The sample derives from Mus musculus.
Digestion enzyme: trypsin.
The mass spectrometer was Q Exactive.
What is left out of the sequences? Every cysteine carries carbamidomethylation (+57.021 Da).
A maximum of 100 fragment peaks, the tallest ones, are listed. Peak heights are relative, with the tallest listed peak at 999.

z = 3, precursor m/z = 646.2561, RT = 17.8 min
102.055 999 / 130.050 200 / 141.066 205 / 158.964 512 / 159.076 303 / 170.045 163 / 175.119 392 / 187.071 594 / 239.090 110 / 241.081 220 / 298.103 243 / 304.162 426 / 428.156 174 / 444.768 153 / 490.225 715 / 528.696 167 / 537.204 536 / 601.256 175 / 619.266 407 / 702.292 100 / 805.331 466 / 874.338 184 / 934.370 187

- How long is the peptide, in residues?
  It contains 17 residues.

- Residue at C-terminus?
  That is arginine (R).

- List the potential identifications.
  KEEEGEDGEEGEEGEER
Probability correct: 99%

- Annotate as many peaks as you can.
  y1 +R 175.119
y2 +E 304.162
y4 +GE 490.225
y5 +E 619.266
y7 +GE 805.331
y8 +E 934.370
b6 702.292
b8 +DG 874.338
y5-18 601.256
immonium E 102.055